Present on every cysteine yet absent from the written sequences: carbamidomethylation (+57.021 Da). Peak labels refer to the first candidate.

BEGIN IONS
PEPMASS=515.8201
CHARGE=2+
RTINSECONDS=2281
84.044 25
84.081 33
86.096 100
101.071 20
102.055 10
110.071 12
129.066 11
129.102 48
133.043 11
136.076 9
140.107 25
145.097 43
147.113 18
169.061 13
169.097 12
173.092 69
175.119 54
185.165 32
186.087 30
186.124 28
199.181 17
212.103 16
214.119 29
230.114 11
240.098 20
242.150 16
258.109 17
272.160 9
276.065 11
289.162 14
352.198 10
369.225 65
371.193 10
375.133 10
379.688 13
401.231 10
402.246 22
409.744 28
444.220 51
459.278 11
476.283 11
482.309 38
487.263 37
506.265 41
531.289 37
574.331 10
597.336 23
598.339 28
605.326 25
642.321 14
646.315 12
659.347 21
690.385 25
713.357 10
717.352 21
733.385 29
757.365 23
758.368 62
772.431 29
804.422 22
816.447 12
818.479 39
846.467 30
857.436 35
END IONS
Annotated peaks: 84.081 immonium K-17 | 86.096 immonium L/I | 129.102 y1-18 | 147.113 y1 | 185.165 a2 | 401.231 y6-17^2+ | 409.744 y6^2+ | 459.278 y7^2+ | 690.385 y5 | 818.479 y6
Match: LVKDMK[Propionyl]IK
Probability: 60%
Close rivals: anything else (40%)
Observed mass: 1029.626 Da

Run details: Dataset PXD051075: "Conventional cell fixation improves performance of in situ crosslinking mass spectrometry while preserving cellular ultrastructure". The study's record names Escherichia coli and Homo sapiens. Conditions of this sample: strain: A549; material: cells; treatment: 4% formaldehyde fixation; dose: 1 mM labeling reagent; time: 30 min labeling; medium: Ham's F-12K with 10% FBS. Protease for the digest: trypsin. Instrument: Orbitrap Eclipse; fragmentation: HCD.